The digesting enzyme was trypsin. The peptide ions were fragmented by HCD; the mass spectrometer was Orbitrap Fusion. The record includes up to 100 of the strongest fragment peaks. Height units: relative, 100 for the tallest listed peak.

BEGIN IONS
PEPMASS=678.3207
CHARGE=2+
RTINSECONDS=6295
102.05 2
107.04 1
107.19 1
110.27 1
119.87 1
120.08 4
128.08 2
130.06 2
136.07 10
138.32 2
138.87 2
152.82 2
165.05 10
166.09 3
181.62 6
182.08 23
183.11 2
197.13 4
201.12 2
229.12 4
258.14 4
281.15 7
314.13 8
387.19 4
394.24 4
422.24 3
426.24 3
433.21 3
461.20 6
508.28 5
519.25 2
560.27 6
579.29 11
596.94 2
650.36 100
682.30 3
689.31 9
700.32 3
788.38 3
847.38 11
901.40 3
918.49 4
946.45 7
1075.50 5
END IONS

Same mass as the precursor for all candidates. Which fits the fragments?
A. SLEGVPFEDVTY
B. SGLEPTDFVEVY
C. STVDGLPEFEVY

Candidate B. In terms of matched b and y ions, the counts are 3 for A, 8 for B and 4 for C.

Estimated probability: 0.98
Peak annotations: 182.08 is y1, 281.15 is y2, 258.14 is b3, 387.19 is b4, 700.32 is b7, 847.38 is b8, 946.45 is b9, 1075.50 is b10, 682.30 is b7-18, 314.13 is int PTD, 461.20 is int PTDF, 560.27 is int PTDFV, 689.31 is int PTDFVE, 102.05 is E immonium, 120.08 is F immonium, 136.07 is Y immonium